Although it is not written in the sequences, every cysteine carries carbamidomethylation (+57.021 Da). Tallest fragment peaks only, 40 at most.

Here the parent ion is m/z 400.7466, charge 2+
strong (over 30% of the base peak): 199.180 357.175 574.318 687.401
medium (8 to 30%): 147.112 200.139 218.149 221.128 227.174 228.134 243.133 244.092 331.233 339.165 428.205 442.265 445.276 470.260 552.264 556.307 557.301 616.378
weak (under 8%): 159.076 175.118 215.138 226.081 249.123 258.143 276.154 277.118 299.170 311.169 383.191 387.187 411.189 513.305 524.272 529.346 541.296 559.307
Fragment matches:
y1 147.112
y2 218.149
y3 331.233
y4 445.276
y5 574.318
y6 687.401
b2 227.174
b4 470.260
y2-H2O 200.139
y5-H2O 556.307
a2 199.180
a4 442.265
int. LE-CO 215.138
int. EN-H2O 226.081
int. NL 228.134
int. LE 243.133
int. EN 244.092
int. NLA 299.170
int. LEN-H2O 339.165
int. LEN 357.175
Hits:
1. ILENLAK (0.99)
Modified residues: none | Chemical formula: C36H65N9O11 | Monoisotopic mass: 799.4804 Da | Mass error: -2.1 ppm | Share of listed intensity explained: 80% | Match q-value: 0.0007 | Taxon: Bdellovibrio bacteriovorus | Observed mass: 799.479 Da | Order taken from the database: none

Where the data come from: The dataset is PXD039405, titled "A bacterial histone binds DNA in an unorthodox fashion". Experimental condition: organism: Bdellovibrio bacteriovorus; material: cells; extract: whole cell extract; method: Q Exactive, HCD, 120 min gradient. Protease used: trypsin. Peptides were fragmented with HCD.